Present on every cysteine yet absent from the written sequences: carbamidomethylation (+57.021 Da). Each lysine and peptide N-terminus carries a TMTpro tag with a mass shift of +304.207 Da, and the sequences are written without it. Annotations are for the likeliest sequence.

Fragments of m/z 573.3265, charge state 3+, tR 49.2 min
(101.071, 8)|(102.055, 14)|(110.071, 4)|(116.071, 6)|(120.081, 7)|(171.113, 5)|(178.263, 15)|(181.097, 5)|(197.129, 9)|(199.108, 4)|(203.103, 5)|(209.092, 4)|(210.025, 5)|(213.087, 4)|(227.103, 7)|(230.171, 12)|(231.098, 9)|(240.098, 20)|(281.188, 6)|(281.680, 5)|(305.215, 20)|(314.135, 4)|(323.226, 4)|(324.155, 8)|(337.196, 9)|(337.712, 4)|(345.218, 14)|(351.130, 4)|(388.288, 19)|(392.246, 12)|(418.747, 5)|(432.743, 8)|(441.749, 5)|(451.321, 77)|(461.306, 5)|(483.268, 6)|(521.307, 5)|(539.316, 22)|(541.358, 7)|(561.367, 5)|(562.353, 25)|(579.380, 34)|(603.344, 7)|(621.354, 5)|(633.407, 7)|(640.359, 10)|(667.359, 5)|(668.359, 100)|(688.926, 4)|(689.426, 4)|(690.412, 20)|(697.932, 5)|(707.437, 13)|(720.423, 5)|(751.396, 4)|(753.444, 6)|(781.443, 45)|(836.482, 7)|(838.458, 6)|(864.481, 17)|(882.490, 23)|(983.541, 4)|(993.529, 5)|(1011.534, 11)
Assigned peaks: 668.36 [b3], 451.32 [y1], 781.44 [b4], 579.38 [y2], 562.35 [y2-NH3], 882.49 [b5], 539.32 [b2], 690.41 [y3-NH3], 305.22 [intact tag], 864.48 [b5-H2O], 102.06 [E immonium], 707.44 [y3], 392.25 [b1], 1011.53 [b6], 640.36 [a3], 231.10 [int(TE)], 101.07 [Q immonium], 120.08 [F immonium], 836.48 [y4], 753.44 [a4], 203.10 [int(TE-CO)], 993.53 [b6-H2O], 418.75 [y4(2+)], 281.68 [y2-NH3(2+)], 561.37 [y2-H2O], 521.31 [b2-H2O], 689.43 [y3-H2O], 213.09 [int(TE-H2O)], 983.54 [a6]
Peptide call: SFELTEQQK, 99%
Molecular formula: C64[13C]14H126N14[15N]4O24
Explained intensity: 68%
Bond coverage: 8 of 8
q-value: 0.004
Source protein: Medium-chain specific acyl-CoA dehydrogenase, mitochondrial (Acadm, P45952)
Species: Mus musculus
Termini: one end was not made by the enzyme
Order not shown by the fragments: none

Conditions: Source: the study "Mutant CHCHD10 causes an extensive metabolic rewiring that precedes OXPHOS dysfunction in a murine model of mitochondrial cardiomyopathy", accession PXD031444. Species sampled: Mus musculus. Recorded for this sample: material: heart. The protease used was trypsin. Fragmentation by HCD; spectra measured on Orbitrap Fusion Lumos.